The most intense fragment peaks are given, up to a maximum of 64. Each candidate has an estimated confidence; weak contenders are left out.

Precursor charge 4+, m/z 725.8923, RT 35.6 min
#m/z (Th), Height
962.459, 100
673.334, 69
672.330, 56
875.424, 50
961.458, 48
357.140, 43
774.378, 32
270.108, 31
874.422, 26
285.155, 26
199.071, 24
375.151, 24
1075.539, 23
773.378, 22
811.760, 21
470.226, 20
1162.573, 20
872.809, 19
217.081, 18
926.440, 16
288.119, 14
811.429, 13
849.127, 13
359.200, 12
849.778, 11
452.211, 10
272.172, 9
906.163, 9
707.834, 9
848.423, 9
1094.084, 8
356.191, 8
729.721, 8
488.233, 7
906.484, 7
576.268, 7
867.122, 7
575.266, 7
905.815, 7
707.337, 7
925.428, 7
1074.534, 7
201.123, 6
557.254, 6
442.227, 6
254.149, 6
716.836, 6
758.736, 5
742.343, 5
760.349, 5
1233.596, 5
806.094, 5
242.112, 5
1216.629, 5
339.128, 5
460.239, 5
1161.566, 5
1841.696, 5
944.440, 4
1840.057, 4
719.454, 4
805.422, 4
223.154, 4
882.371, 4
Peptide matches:
#1 NAVALSASPQLKEAQSEKEEAPKPLHK: 90%
Molecular formula: C126H210N36O42
Calculated monoisotopic mass: 2899.5403 Da
Precursor error: -0.1 ppm
Explained intensity: 12%
Bonds covered: 8 of 26
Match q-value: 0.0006
From protein: DNA topoisomerase 2-binding protein 1 (TOPBP1, Q92547)
Location: 881-907
Fragment matches: 285.16 = b3 | 356.19 = b4 | 719.45 = y6 | 729.72 = y19³⁺ | 758.74 = y20³⁺ | 811.43 = b9 | 849.13 = y23³⁺ | 872.81 = y24³⁺ | 905.82 = y25³⁺ | 1094.08 = y19²⁺ | 1216.63 = y22²⁺
Probable second peptide in the scan: DTASLSTTPSESPR [z=2] - 217.08 = b2 | 272.17 = y2 | 288.12 = b3 | 359.20 = y3 | 375.15 = b4 | 488.23 = b5 | 575.27 = b6 | 672.33 = y6 | 773.38 = y7 | 874.42 = y8 | 961.46 = y9 | 1074.53 = y10 | 1161.57 = y11

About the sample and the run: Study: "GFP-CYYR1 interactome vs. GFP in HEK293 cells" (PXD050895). This sample is of Homo sapiens origin. Sample details: strain: HEK293; material: cell lysate; extract: GFP-Trap affinity pull-down. The digesting enzyme was trypsin. Peptides were fragmented with HCD and the spectra were recorded on Q Exactive HF-X.